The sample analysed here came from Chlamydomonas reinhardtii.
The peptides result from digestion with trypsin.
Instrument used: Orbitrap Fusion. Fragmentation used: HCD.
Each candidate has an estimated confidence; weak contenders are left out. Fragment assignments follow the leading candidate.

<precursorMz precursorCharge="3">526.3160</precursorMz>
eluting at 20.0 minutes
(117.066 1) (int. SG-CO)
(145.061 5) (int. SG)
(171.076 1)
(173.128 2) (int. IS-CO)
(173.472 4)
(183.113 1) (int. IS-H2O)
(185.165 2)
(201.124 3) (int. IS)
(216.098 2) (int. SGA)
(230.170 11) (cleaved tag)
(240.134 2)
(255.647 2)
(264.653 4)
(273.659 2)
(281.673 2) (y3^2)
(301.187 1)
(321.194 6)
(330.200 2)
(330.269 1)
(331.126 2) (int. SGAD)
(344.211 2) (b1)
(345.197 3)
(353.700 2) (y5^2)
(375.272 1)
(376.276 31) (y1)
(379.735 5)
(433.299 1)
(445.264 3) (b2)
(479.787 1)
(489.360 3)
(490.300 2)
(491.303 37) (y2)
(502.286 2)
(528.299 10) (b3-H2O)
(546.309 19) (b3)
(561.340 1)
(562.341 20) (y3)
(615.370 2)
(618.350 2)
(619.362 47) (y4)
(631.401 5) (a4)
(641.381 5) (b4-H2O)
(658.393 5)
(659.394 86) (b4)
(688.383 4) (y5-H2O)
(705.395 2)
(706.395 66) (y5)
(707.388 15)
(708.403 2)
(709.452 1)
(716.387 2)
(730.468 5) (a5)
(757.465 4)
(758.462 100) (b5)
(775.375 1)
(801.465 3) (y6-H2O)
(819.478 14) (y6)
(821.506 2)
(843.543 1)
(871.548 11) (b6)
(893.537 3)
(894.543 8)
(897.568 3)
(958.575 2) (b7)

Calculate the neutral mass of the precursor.
1575.926 Da. Working: subtract the proton mass 1.00728 from the m/z, then multiply by 3.

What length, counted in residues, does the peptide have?
A total of 11 residues.

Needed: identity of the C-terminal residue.
Lysine (K)

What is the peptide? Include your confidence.
(tmt)-NTTLVISGADK(tmt) (prob. 0.99)

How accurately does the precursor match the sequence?
Calc. m/z 526.3152, error +1.5 ppm.